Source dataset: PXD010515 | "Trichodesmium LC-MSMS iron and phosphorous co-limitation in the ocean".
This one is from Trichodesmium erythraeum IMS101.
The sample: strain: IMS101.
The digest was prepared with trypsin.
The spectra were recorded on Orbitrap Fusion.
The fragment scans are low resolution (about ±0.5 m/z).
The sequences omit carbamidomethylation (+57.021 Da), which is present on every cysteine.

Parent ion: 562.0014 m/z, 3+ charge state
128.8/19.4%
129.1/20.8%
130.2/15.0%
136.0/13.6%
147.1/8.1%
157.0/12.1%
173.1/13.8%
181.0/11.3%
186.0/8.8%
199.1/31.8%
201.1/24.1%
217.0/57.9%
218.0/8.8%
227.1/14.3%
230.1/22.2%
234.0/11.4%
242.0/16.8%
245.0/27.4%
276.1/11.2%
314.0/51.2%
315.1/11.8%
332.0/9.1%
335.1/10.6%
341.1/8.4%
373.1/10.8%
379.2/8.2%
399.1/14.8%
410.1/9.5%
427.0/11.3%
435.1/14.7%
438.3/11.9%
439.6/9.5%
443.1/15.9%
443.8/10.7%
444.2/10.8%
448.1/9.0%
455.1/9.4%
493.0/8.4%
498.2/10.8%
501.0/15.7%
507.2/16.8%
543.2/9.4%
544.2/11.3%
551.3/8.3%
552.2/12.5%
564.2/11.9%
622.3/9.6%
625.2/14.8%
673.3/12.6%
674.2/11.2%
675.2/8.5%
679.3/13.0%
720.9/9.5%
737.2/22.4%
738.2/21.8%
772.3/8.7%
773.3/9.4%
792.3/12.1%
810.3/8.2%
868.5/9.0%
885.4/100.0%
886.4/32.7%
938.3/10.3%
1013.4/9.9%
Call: DESLIIKPLNLLTSK, almost certain
Mods: none | Theoretical neutral mass: 1682.9818 Da | Precursor error: +0.3 ppm | Protein: Ribosome-binding ATPase YchF (ychF, Q116H3) | Residues: 185-199 | Organism: Trichodesmium erythraeum | Measured neutral mass: 1682.982 Da | Stretches of unproven order: D1-E2, P8-L11
Peak identities: {"147.1": "y(1)", "234.0": "y(2)", "335.1": "y(3)", "448.1": "y(4)", "885.4": "y(8)", "1013.4": "y(9)", "507.2": "y(9)++", "564.2": "y(10)++", "245.0": "b(2)", "332.0": "b(3)", "129.1": "y(1)-H2O", "227.1": "b(2)-H2O", "314.0": "b(3)-H2O", "217.0": "a(2)", "886.4": "y(8) iso1"}